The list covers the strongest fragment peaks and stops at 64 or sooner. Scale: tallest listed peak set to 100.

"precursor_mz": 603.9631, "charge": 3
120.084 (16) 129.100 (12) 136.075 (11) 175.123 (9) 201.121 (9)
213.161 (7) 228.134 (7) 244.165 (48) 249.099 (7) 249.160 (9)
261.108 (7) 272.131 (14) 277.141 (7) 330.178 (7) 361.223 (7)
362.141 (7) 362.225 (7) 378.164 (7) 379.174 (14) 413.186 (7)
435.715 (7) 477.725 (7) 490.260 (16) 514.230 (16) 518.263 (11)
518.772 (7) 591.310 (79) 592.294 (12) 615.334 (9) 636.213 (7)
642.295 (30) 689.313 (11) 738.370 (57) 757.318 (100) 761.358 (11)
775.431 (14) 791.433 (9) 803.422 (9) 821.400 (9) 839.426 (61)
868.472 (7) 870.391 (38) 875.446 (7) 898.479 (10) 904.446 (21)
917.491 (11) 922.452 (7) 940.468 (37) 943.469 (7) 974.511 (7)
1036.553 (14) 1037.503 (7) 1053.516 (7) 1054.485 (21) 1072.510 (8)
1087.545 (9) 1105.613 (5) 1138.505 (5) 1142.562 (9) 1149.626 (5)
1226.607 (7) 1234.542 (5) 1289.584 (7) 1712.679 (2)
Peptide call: DRQNQDLTTFTEVSR
Confidence in the match: very strong
PTMs: none; Precursor mass error: +1.2 ppm; Intensity explained: 56%; Bond coverage: 10 of 14; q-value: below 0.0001; Neutral mass: 1808.867 Da; Residues whose order the peaks leave open: D1-R2, Q3-N4, V13-R15
Annotated peaks: 757.318 (b6), 591.310 (y5), 839.426 (y7), 738.370 (y6), 870.391 (b7), 940.468 (y8), 642.295 (b5), 1054.485 (b9-H2O), 490.260 (y4), 514.230 (b4), 272.131 (b2), 761.358 (y13-NH3^2), 821.400 (y7-H2O), 1072.510 (b9), 518.772 (y9-NH3^2), 922.452 (y8-H2O), 435.715 (b7^2), 361.223 (y3), 378.164 (internal FTE), 477.725 (b8-NH3^2)

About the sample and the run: The specimen is from Cyprinus carpio. The study examines how common carp skin mucus proteins change after exposure to the ciliate parasite Ichthyophthirius multifiliis. Fish were exposed by cohabitation with naturally infected gourami, and their skin mucus was sampled at 1 and 9 days post-exposure, alongside non-exposed controls (3 fish per group). Peptides were generated by digestion with trypsin. MS instrument: TripleTOF 5600.